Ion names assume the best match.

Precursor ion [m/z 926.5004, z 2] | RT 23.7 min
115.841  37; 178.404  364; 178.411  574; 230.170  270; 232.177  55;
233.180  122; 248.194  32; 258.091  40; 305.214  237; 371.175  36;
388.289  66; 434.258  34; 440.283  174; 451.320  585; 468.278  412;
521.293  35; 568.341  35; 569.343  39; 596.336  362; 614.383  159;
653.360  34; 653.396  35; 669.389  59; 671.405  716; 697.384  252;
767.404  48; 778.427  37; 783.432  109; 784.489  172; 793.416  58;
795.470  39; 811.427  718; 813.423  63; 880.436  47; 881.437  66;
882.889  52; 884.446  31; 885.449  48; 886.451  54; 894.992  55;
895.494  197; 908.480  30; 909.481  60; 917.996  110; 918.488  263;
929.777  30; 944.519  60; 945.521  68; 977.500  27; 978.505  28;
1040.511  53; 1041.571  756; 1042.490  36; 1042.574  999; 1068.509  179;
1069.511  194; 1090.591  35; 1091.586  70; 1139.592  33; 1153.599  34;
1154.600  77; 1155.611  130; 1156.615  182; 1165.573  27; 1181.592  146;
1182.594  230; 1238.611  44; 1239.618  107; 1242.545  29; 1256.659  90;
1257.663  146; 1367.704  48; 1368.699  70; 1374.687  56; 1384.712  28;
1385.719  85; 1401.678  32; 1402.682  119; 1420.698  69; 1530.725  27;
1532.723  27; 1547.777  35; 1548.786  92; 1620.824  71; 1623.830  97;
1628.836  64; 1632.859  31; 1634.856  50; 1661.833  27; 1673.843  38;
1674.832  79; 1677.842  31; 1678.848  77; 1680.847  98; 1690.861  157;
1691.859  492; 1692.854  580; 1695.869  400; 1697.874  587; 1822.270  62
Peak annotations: 305.214 is whole tag, 371.175 is PC[Carbamidomethyl]I internal, 440.283 is a1, 451.320 is y1, 468.278 is b1, 521.293 is y6++, 568.341 is a2, 596.336 is b2, 614.383 is y2, 653.396 is y3-H2O, 669.389 is a3, 671.405 is y3, 697.384 is b3, 783.432 is a4, 784.489 is y4, 793.416 is b4-H2O, 811.427 is b4, 908.480 is b5, 944.519 is y5, 945.521 is y5 iso1, 1040.511 is a6, 1041.571 is y6, 1068.509 is b6, 1069.511 is b6 iso1, 1153.599 is a7, 1155.611 is y7, 1156.615 is y7 iso1, 1181.592 is b7, 1238.611 is b8, 1256.659 is y8, 1367.704 is y9-NH3, 1368.699 is y9-NH3 iso1, 1384.712 is y9, 1401.678 is b9
First choice: [TMTpro]-YQTNPC[Carbamidomethyl]IGYK[TMTpro] (confidence 0.99)
Molecular formula: C71[13C]14H132N16[15N]4O23S
Calculated mass: 1850.9846 Da
Intensity explained: 44%
Bond coverage: 9 of 9
From protein: Integrin beta-5 (ITGB5, P18084)
Position in protein: 197-206
Species: Homo sapiens
Observed mass: 1850.986 Da
Order taken from the database: none

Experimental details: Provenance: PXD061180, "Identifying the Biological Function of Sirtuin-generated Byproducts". The specimen is from Homo sapiens. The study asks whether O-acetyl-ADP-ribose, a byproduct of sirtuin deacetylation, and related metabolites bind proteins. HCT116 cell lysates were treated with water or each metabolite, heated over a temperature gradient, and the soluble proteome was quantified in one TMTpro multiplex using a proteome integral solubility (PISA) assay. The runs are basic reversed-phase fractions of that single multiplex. Enzymatic digestion was performed using trypsin. Instrument: Orbitrap Fusion Lumos; fragmentation: HCD.